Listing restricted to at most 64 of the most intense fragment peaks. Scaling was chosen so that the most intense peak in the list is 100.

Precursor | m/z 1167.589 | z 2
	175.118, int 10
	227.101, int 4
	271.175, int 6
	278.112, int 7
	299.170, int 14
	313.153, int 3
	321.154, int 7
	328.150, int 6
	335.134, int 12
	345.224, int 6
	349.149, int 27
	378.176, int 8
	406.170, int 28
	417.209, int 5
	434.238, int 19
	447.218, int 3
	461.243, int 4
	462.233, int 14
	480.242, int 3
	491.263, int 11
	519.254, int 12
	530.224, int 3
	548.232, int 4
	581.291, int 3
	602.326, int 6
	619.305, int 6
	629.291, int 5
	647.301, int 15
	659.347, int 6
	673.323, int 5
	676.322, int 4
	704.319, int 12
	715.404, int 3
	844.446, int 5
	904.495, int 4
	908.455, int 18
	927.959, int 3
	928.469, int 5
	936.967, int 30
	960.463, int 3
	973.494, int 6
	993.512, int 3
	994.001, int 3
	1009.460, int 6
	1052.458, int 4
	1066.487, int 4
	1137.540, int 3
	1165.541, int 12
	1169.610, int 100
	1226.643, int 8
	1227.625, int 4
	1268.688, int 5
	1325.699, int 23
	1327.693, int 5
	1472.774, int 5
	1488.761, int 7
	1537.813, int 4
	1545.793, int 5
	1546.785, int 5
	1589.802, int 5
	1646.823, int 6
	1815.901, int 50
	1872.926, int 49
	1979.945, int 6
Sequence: [+57.0215]-YGGAIPETYGVPVEEIQEGIR
Chance of being right: 65%
Annotated peaks: 175.118 -> y1, 227.101 -> internal PE, 271.175 -> y2-NH3, 278.112 -> b2, 299.170 -> internal GGAI, 328.150 -> internal PET, 335.134 -> b3, 345.224 -> y3, 378.176 -> a4, 406.170 -> b4, 417.209 -> internal YGVP, 519.254 -> b5, 548.232 -> internal PETYG, 602.326 -> y5, 647.301 -> internal PETYGV, 715.404 -> y6, 844.446 -> y7, 908.455 -> y16²⁺, 973.494 -> y8, 1009.460 -> b9, 1066.487 -> b10, 1165.541 -> b11, 1169.610 -> y10, 1268.688 -> y11, 1325.699 -> y12, 1488.761 -> y13, 1589.802 -> y14, 1815.901 -> y16

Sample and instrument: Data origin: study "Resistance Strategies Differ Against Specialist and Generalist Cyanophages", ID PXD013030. Sample details: organism: Synechococcus; treatment: cyanophage infection. Proteins were digested with trypsin. Measured on Q Exactive (HCD).